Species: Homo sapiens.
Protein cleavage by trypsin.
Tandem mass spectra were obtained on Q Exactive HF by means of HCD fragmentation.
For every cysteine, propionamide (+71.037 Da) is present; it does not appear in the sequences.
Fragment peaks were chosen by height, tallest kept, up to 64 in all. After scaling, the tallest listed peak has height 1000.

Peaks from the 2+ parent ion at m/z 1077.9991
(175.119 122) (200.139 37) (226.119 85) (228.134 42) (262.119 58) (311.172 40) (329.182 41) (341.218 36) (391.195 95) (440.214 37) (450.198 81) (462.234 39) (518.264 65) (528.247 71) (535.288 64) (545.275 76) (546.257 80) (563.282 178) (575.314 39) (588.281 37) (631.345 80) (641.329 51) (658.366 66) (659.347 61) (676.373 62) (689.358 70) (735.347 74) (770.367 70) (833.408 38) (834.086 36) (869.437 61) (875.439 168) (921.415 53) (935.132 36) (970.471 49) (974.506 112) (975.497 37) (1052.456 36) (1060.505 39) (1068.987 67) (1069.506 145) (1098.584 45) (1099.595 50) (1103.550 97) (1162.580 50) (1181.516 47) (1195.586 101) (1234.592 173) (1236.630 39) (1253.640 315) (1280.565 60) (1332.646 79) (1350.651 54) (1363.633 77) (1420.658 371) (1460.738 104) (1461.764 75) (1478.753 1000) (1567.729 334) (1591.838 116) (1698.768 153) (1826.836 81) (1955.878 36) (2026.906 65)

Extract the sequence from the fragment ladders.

The precursor's neutral mass is 2153.984 Da, given m/z 1077.9991 and charge 2+.

The y series is read from the C-terminus and starts from water plus a proton (19.018):
y1 175.119: +156.101 = R
y3 391.195: +216.076 = a gap (could be D + T, or E + S, in either order)
y5 575.314: +184.119 = a gap (could be A + L/I, in either order)
y6 689.358: +114.044 = N
y7 875.439: +186.081 = W
y8 974.506: +99.067 = V
y9 1103.550: +129.044 = E
y10 1234.592: +131.042 = M
y11 1363.633: +129.041 = E
y12 1420.658: +57.025 = G
y13 1567.729: +147.071 = F
y14 1698.768: +131.039 = M
y15 1826.836: +128.068 = Q
y16 1955.878: +129.042 = E
y17 2026.906: +71.028 = A
Mass difference, last y ion to MH+: 128.08 = K

b series, read from the N-terminus, starting from a proton (1.007):
b2 200.139: +199.132 = a gap (could be A + K, in either order)
b3 329.182: +129.043 = E
b5 588.281: +259.099 = a gap (could be M + Q, in either order)
b6 735.347: +147.066 = F
b? 921.415: +186.068 = a gap (could be W, or A + D, or E + G, in either order)
b? 1052.456: +131.041 = M
b? 1280.565: +228.109 = a gap (could be D + L/I, or E + V, or M + P, in either order)

The steps fix KAEQMFGEMEVWN{184.119}{216.076}R, where a mass stands for residues that they leave open.

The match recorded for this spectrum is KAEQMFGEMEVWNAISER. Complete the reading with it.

AI weighs 184.121, for the gap of 184.119.
SE weighs 216.075, for the gap of 216.076.
The peptide's calculated mass is 2153.987 Da.

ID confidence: 99%
Assigned peaks: 175.119 y1 | 391.195 y3 | 575.314 y5 | 689.358 y6 | 875.439 y7 | 974.506 y8 | 1103.550 y9 | 1234.592 y10 | 1363.633 y11 | 1420.658 y12 | 1567.729 y13 | 1698.768 y14 | 1826.836 y15 | 1955.878 y16 | 2026.906 y17 | 200.139 b2 | 329.182 b3 | 588.281 b5 | 735.347 b6 | 921.415 b8 | 1052.456 b9 | 1280.565 b11 | 311.172 b3-H2O | 440.214 b4-NH3 | 1068.987 prec-H2O^2